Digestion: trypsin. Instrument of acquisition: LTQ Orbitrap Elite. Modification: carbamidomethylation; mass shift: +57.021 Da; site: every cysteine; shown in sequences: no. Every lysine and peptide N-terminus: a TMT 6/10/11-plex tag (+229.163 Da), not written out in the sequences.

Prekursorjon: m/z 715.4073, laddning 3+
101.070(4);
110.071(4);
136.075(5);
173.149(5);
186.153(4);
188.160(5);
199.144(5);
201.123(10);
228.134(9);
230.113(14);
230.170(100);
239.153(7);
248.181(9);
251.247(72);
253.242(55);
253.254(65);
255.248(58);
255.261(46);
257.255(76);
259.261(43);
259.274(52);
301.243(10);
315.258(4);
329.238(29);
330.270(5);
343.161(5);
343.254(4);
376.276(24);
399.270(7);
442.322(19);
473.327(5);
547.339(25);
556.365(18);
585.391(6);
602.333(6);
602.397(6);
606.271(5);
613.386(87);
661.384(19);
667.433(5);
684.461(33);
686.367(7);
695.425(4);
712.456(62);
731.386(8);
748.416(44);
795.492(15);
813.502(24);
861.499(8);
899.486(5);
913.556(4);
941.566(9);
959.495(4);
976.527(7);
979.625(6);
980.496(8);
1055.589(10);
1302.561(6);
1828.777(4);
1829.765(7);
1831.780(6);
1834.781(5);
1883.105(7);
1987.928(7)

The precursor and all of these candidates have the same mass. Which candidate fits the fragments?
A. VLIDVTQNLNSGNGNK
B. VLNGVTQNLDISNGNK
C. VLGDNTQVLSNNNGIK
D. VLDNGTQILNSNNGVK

Answer B: VLNGVTQNLDISNGNK. b and y ions that find a matching peak: 5 for A, 14 for B, 3 for C and 3 for D.

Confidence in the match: secure
Interpreted peaks: 101.07 is immonium Q, 230.17 is whole tag, 301.24 is a1, 329.24 is b1, 343.16 is int. NLD, 376.28 is y1, 442.32 is b2, 547.34 is y3, 556.37 is b3, 585.39 is a4, 602.33 is y9++, 613.39 is b4, 661.38 is y4, 684.46 is a5, 695.43 is b5-NH3, 712.46 is b5, 731.39 is y5-NH3, 748.42 is y5, 795.49 is b6-H2O, 813.50 is b6, 861.50 is y6, 899.49 is y15-H2O++, 941.57 is b7, 959.50 is y7-NH3, 976.53 is y7